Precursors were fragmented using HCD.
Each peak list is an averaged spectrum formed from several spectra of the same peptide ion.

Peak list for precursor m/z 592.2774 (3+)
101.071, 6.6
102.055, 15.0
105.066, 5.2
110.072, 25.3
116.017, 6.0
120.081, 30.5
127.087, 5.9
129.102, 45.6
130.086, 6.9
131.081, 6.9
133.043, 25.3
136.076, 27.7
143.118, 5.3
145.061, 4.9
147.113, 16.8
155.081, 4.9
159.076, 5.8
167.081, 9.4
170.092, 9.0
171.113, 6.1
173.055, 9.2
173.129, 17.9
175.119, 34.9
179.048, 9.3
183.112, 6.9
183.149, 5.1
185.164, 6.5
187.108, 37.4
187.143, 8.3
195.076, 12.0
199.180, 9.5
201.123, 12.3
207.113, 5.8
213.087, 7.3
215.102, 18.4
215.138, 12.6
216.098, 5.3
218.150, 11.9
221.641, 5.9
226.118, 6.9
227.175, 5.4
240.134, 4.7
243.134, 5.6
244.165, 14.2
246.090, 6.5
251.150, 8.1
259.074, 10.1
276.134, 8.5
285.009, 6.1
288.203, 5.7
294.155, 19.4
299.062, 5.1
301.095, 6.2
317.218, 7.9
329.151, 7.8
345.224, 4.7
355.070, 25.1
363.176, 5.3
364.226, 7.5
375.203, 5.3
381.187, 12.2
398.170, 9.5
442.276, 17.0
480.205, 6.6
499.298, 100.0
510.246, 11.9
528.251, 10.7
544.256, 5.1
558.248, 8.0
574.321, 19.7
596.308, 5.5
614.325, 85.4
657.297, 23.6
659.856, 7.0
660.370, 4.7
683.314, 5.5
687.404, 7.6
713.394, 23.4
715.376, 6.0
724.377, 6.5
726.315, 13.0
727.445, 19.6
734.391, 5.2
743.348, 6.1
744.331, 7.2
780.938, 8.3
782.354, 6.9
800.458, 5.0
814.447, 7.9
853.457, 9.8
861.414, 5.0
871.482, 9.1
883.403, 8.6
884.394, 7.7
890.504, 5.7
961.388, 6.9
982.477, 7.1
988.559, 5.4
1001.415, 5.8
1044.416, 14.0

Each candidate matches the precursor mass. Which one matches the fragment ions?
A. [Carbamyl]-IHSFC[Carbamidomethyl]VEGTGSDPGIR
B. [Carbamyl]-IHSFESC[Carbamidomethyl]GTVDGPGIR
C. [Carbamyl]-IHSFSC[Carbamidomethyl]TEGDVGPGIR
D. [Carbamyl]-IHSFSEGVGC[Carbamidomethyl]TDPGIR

Result: B, [Carbamyl]-IHSFESC[Carbamidomethyl]GTVDGPGIR.

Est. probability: 0.99
Peak identities:
175.119  y1+
288.203  y2+
345.224  y3+
442.276  y4+
221.641  y4++
499.298  y5+
614.325  y6+
713.394  y7+
814.447  y8+
294.155  b2+
381.187  b3+
528.251  b4+
657.297  b5+
329.151  b5++
744.331  b6+
961.388  b8+
596.308  y6-H2O+
853.457  y9-H2O+
363.176  b3-H2O+
510.246  b4-H2O+
726.315  b6-H2O+
1044.416  b9-H2O+
129.102  a1+
127.087  int(GP-CO)
131.081  int(GT-CO)
143.118  int(GI-CO)
145.061  int(DG-CO)
155.081  int(GP)
159.076  int(GT)
171.113  int(GI)
173.055  int(DG)
173.129  int(TV-CO)
183.112  int(TV-H2O)
187.108  int(VD-CO)
201.123  int(TV)
215.102  int(VD)
102.055  imm E
110.072  imm H
120.081  imm F
133.043  imm C(cam)